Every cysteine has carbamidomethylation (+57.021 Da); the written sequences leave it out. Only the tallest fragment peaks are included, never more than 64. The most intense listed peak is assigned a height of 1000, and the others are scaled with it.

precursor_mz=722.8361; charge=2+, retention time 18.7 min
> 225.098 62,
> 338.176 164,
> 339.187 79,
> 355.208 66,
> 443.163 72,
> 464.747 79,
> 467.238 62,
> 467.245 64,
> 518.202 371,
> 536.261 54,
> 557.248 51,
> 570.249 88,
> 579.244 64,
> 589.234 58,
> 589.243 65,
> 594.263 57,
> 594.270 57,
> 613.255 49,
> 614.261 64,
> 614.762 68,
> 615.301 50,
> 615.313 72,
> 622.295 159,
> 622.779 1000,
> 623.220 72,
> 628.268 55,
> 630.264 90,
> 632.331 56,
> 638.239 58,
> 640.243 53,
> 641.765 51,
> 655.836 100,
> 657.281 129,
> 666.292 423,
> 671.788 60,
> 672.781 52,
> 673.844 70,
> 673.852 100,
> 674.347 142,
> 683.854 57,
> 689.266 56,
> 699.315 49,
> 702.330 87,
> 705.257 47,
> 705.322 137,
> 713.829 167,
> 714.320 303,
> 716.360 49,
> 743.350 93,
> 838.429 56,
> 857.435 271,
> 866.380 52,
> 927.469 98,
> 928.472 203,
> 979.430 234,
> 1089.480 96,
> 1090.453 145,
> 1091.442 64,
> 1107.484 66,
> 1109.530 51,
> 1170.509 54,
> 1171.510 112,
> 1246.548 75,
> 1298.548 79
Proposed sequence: ISHQNYIAY[+79.9663]QK, probability 99%
Theoretical neutral mass: 1443.6548 Da
Mass error: +2.0 ppm
Cleavages seen: 9 of 10
Source protein: Ubiquitin carboxyl-terminal hydrolase 48 (USP48, Q86UV5)
Protein positions: 919-929
Measured neutral mass: 1443.658 Da
Order taken from the database: N5-Y6
Assignments:
225.098  int(SH)
338.176  b3
518.202  y3
589.234  y4
614.261  y9-NH3(2+)
614.762  y9-NH3(2+) iso1
622.779  y9(2+)
657.281  y10-H2O(2+)
666.292  y10(2+)
673.844  prec-H3PO4(2+)
702.330  y5
713.829  prec-H2O(2+)
714.320  prec-NH3(2+)
743.350  b6
838.429  b7-H2O
927.469  b8
979.430  y7
1090.453  y8-NH3
1107.484  y8
1170.509  b9
1298.548  b10

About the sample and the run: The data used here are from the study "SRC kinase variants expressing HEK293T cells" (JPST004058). The sample under study is from Homo sapiens. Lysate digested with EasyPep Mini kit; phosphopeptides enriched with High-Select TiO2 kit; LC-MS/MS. Recorded for this sample: strain: HEK293T; material: cell lysate; extract: TiO2 phosphopeptide enrichment. The protein sample was treated with trypsin for digestion.